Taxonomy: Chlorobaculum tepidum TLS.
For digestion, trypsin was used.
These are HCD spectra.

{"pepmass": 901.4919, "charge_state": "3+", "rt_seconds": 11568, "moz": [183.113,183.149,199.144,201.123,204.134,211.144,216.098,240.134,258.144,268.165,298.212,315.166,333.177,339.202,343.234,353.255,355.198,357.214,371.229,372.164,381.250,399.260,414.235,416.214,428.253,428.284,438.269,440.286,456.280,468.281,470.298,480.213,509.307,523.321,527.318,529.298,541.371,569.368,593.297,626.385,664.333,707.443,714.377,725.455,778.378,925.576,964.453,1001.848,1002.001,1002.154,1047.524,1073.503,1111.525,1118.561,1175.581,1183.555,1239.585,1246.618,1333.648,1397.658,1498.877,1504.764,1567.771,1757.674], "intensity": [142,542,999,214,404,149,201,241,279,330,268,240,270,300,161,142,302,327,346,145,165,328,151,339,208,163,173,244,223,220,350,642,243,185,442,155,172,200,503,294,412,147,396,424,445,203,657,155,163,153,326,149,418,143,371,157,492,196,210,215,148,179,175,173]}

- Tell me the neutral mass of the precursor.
  The calculation (m/z − 1.00728) × 3 returns 2701.454 Da.

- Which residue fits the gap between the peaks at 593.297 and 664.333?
  That is a gap of 71.036, so it matches alanine (A) (residue mass 71.037).

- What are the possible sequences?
  1) VVVTGIGVLSPIGLSAGAFWNALM(+15.99)EGK: 0.99

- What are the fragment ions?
  internal VT-H2O 183.113
internal PI-CO 183.149
b2 199.144
internal VT 201.123
y2 204.134
internal PI 211.144
internal SAG 216.098
internal VTG-H2O 240.134
internal VTG 258.144
internal PIG 268.165
b3 298.212
y3-H2O 315.166
y3 333.177
internal SPIG 355.198
internal VVTG 357.214
internal VTGI 371.229
internal WNA 372.164
b4-H2O 381.250
b4 399.260
y4-CH4SO 416.214
a5 428.284
b5-H2O 438.269
b5 456.280
internal PIGLS 468.281
y4 480.213
y5-CH4SO 529.298
a6 541.371
b6 569.368
y5 593.297
b7 626.385
y6 664.333
b8-H2O 707.443
y7-CH4SO 714.377
b8 725.455
y7 778.378
b10 925.576
y8 964.453
y9-CH4SO 1047.524
y9 1111.525
y10-CH4SO 1118.561
y11-CH4SO 1175.581
y11 1239.585
y12-CH4SO 1246.618
y13-CH4SO 1333.648
y13 1397.658
y15 1567.771

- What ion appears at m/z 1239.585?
  Assignment for m/z 1239.585: y11, i.e. the last 11 residues (GAFWNALMEGK), charge 1+.